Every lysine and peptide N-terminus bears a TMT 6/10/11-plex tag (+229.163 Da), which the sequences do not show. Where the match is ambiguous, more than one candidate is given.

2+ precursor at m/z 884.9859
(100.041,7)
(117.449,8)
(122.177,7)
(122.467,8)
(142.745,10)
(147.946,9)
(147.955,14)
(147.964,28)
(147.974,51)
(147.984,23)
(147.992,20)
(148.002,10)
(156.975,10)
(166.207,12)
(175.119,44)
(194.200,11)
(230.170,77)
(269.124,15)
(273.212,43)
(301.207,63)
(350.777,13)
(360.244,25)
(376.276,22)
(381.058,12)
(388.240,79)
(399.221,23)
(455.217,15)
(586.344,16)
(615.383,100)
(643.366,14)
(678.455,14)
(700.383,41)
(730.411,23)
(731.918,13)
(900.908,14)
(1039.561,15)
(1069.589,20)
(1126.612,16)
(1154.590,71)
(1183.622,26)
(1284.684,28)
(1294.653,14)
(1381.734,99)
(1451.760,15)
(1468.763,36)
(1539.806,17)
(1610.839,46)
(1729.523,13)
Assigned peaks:
- 175.12: y1+
- 230.17: cleaved tag
- 273.21: a1+
- 301.21: b1+
- 360.24: a2+
- 388.24: b2+
- 455.22: internal PLED
- 586.34: b4+
- 615.38: y5+
- 643.37: b5+
- 700.38: b6+
- 730.41: y6+
- 1039.56: b9+
- 1069.59: y9+
- 1126.61: y10+
- 1154.59: b10+
- 1183.62: y11+
- 1284.68: y12+
- 1381.73: y13+
- 1468.76: y14+
Putative IDs:
1. ASPTGGPLEDVVIER: 0.99
Formula: C74[13C]4H130N19[15N]O26
Precursor error: +0.2 ppm
Measured neutral mass: 1767.957 Da
Order not shown by the fragments: P7-E9, V11-E14

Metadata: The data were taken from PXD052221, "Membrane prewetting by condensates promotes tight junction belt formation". Taxon: Canis lupus familiaris. Recorded for this sample: strain: MDCK-II. Digest: trypsin. Acquired on Orbitrap Fusion Lumos.